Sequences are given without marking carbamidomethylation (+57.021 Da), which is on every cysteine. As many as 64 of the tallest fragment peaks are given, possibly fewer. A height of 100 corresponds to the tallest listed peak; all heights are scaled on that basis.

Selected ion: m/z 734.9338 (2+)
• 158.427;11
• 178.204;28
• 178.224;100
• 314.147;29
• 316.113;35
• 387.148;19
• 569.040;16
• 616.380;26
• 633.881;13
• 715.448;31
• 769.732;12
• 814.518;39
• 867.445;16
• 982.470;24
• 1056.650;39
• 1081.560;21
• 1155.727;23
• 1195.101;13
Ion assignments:
1056.650  y8
814.518  y7
715.448  y6
314.147  b3
616.380  y5
1155.727  y9
633.881  y10-NH3^2
Match: GQQVK[GG]VVSQLLR (0.90)
Chemical formula: C63H113N21O19
Theoretical neutral mass: 1467.8522 Da
Precursor mass error: +0.6 ppm
Matched intensity: 40%
Backbone bonds with an ion: 5 of 11
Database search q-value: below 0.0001
Source protein: DNA polymerase delta catalytic subunit (POLD1, P28340)
Location: 550-561
Measured neutral mass: 1467.853 Da

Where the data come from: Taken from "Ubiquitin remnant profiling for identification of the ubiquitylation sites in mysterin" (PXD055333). The sample was sourced from Homo sapiens. The sample: strain: HEK293T; material: cells; extract: K-ε-GG ubiquitin remnant peptide enrichment. Enzymatic digestion was performed using trypsin. MS/MS on Orbitrap Fusion Lumos, fragmentation by HCD.